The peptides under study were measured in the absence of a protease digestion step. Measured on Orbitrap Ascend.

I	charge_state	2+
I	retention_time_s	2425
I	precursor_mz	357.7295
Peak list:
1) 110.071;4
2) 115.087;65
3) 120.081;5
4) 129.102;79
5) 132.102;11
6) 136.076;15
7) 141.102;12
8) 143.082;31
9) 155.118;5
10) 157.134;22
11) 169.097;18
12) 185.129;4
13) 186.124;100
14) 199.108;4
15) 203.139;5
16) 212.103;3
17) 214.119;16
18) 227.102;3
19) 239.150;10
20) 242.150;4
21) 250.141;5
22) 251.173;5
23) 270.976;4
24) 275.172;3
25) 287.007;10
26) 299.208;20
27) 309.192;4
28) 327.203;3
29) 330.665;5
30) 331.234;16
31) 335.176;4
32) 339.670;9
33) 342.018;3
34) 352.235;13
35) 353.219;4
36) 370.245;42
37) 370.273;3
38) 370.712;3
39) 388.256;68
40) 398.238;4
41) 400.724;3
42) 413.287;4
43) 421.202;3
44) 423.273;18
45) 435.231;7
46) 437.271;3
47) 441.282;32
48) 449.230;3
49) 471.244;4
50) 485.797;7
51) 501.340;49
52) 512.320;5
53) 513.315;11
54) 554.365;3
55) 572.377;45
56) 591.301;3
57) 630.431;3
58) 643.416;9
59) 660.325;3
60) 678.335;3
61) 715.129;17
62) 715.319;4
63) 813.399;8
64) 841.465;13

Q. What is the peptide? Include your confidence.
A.
* AAALGKAL [0.99]

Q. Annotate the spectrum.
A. 186.124 a3 | 388.256 y4 | 115.087 a2 | 501.340 y5 | 572.377 y6 | 370.245 y4-18 | 143.082 b2 | 299.208 a4 | 331.234 y3 | 214.119 b3 | 132.102 y1 | 643.416 y7 | 251.173 y5^2 | 512.320 b6 | 203.139 y2 | 185.129 y2-18 | 309.192 b4-18 | 242.150 internal-ALG | 327.203 b4

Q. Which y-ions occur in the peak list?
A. y1, y2, y3, y4, y5, y6 and y7.

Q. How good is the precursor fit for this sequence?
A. Expected m/z 357.7291; deviation +1.2 ppm.

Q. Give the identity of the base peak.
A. Ion a3 is the peak at m/z 186.124: the first 3 residues (AAA), charge 1+, minus CO.

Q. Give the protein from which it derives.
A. Spondin-2 (SPON2, Q9BUD6), residues 7 to 14.